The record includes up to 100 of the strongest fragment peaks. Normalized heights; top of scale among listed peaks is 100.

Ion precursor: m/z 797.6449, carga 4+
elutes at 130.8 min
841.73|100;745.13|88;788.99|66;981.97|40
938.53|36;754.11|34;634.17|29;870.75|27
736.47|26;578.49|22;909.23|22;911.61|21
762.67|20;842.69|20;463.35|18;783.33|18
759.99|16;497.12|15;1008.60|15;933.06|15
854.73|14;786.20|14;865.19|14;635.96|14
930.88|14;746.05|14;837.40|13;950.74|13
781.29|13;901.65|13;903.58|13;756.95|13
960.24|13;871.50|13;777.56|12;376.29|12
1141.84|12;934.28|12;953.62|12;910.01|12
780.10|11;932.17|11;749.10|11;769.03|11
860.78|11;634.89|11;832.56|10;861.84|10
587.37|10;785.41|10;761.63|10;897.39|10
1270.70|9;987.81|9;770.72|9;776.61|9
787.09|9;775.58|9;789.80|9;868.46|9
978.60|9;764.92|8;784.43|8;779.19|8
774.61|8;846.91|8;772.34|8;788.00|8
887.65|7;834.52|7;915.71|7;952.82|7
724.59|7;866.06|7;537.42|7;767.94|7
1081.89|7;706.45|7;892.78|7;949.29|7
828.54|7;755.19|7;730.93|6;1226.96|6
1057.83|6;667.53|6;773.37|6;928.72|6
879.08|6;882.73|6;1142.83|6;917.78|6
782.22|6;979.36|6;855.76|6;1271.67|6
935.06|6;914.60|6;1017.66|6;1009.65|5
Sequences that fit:
* NIFSFYLNRDPEGQP[+15.9949]GGELMLGGTDSK[+229.1629] 0.55
* NIFSFYLNRDPEGQPGGELM[+15.9949]LGGTDSK[+229.1629] 0.35
* NIFSFYLNRDP[+15.9949]EGQPGGELMLGGTDSK[+229.1629] 0.10
Localization is not certain.
Peak labels, assuming the first:
ion	m/z
y1	376.29
y2	463.35
y3 or b9^2	578.49
b10^2	635.96
y5	736.47
y13-H2O^2	745.13
b12^2	749.10
y13^2	754.11
b6	772.34
b13^2	777.56
b14^2	841.73
b7-NH3	868.46
y24^3	938.53
b20^2	1141.84
b10	1270.70
b10 13C	1271.67

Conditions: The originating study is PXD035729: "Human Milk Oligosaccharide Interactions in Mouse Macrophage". The sample derives from Mus musculus. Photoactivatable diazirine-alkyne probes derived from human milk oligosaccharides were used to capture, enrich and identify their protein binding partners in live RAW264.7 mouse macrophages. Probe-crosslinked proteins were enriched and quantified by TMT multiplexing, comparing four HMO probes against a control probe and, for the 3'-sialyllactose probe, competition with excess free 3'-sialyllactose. Conditions of this sample: strain: RAW 264.7; material: macrophage cells; extract: streptavidin enrichment of probe-crosslinked proteins. The digest was prepared with trypsin. MS2 fragmentation method: CID. MS2 resolution: low (0.5 m/z tolerance).